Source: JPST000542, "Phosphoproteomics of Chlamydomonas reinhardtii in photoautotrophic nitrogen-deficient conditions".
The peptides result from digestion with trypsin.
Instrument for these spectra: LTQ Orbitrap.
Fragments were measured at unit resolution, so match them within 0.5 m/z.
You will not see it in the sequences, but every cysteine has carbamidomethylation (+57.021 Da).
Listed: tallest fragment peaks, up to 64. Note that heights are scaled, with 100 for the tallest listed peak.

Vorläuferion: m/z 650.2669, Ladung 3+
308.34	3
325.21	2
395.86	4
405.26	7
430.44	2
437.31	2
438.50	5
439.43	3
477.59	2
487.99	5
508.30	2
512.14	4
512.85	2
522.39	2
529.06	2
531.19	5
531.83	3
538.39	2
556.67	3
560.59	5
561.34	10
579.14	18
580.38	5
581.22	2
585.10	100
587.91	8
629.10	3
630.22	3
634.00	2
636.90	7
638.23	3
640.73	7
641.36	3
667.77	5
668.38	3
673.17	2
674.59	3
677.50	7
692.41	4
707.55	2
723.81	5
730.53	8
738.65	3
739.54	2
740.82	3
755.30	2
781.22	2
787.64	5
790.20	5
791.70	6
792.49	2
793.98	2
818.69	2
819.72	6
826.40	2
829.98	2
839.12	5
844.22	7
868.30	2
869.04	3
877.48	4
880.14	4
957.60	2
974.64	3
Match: GRPGS(ph)AALS(ph)DM(ox)DPITER
Est. probability: 99%
Alternatives: none
Modified residues: phosphorylation on S5, phosphorylation on S9 and oxidation on M11
Formula: C72H123N23O34P2S
Monoisotopic mass: 1947.7799 Da
Matched intensity: 21%
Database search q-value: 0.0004
Neutral mass: 1947.779 Da
Order not fixed by the main ion series: G1-A7, L8-D10, D12-I14, T15-R17
Fragment matches:
405.26: y3
437.31: b5-98
508.30: b6-98
561.34: b11-98^2
579.14: b7-98
587.91: y10-98^2
677.50: b7
692.41: b8-98
730.53: y6
839.12: b16-98^2
877.48: y7